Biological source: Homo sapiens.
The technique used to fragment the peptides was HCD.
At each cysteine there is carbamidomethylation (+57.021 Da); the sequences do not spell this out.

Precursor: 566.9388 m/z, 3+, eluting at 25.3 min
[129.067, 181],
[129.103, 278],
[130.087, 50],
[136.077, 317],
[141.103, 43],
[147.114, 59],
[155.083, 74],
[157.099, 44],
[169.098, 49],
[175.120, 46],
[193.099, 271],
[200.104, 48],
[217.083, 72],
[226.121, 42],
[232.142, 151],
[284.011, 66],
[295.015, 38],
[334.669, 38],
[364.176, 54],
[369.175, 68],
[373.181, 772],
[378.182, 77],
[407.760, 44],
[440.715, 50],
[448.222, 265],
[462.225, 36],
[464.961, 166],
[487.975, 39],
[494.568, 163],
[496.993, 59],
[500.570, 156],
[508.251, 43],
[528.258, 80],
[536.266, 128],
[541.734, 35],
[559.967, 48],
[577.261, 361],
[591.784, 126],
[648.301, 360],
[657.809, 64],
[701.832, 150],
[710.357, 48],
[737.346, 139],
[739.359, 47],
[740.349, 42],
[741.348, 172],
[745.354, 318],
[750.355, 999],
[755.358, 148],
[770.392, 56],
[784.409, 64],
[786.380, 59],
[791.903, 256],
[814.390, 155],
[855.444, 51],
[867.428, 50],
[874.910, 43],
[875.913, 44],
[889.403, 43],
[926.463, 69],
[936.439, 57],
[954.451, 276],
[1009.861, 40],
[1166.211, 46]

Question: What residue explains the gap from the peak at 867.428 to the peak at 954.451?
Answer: Between the peaks lies a gap of 87.023, matching serine (S), for which the residue mass is 87.032.

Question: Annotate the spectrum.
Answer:
- y14++, 750.36
- y7++, 373.18
- y5, 577.26
- y6, 648.30
- y7, 745.35
- b10, 954.45
- y4, 448.22
- b2, 129.07
- y14-H2O++, 741.35
- y14+++, 500.57
- y16++, 814.39
- y2, 232.14
- y13++, 701.83
- internal PG, 155.08
- internal ES, 217.08
- a10, 926.46
- b10-H2O, 936.44
- y7-H2O++, 364.18
- b9, 867.43
- internal AP, 169.10
- b3, 200.10
- y1, 175.12
- internal AP-CO, 141.10
- y9, 889.40
- internal GAP, 226.12

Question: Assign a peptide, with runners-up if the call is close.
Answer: AGAPMREPGSPAESEGR
Match confidence: confident